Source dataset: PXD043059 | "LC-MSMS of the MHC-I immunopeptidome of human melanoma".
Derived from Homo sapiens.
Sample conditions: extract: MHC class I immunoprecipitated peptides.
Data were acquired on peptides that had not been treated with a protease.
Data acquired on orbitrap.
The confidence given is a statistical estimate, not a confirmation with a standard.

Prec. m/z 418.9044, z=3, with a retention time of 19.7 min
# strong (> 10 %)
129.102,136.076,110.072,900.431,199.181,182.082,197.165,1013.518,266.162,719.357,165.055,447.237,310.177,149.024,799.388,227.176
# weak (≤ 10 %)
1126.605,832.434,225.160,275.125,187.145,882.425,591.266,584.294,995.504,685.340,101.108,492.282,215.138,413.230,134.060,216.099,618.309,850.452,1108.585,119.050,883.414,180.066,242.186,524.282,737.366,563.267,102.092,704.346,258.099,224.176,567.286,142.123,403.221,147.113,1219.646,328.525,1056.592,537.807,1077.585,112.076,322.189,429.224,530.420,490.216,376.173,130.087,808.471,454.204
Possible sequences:
* KLLTNTHHKY (confident)
Molecular formula: C57H91N17O15; Theoretical neutral mass: 1253.6881 Da; Intensity explained: 62%; Bonds covered: 9 of 9; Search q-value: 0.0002; Protein: Putative ATP-dependent RNA helicase DHX57 (DHX57, Q6P158); Stretches of unproven order: none
Peak assignments: [(101.108, "a(1)+"), (110.072, "imm(H)"), (136.076, "imm(Y)"), (182.082, "y(1)+"), (187.145, "internal-LT-CO"), (199.181, "internal-LL-CO"), (215.138, "internal-LT"), (216.099, "internal-TN"), (224.176, "b(2)-H2O+"), (225.160, "b(2)-NH3+"), (227.176, "internal-LL"), (242.186, "b(2)+"), (266.162, "internal-HK"), (275.125, "internal-HH"), (310.177, "y(2)+"), (376.173, "internal-THH"), (403.221, "internal-HHK"), (413.230, "precursor-NH3+++"), (429.224, "y(3)-H2O+"), (447.237, "y(3)+"), (454.204, "internal-TNTH"), (490.216, "internal-NTHH"), (584.294, "y(4)+"), (685.340, "y(5)+"), (799.388, "y(6)+"), (808.471, "b(7)+"), (882.425, "y(7)-H2O+"), (883.414, "y(7)-NH3+"), (900.431, "y(7)+"), (995.504, "y(8)-H2O+"), (1013.518, "y(8)+"), (1056.592, "b(9)-NH3+"), (1108.585, "y(9)-H2O+"), (1126.605, "y(9)+")]